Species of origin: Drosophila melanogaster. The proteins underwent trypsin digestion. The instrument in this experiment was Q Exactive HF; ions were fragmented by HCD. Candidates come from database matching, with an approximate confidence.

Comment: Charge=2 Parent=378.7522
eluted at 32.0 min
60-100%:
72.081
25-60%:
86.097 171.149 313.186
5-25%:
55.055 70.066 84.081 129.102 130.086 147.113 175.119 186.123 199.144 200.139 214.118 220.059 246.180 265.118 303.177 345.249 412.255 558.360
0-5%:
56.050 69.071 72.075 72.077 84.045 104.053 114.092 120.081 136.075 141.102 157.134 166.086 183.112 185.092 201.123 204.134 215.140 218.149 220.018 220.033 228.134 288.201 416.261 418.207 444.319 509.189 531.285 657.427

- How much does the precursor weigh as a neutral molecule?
  755.490 Da, from (m/z − 1.00728) × 2.

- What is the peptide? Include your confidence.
  VVNVVVK 99%

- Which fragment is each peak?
  V immonium = 72.081 | K-NH3 immonium = 84.081 | y1-H2O = 129.102 | y1-NH3 = 130.086 | y1 = 147.113 | a2 = 171.149 | int VN-CO = 186.123 | b2 = 199.144 | int VN = 214.118 | y2 = 246.180 | b3 = 313.186 | y3 = 345.249 | b4 = 412.255 | y4 = 444.319 | y5 = 558.360 | y6 = 657.427

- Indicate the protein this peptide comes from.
  LD35843p (Dmel\CG8187, Q7K1W5), residues 101 to 107.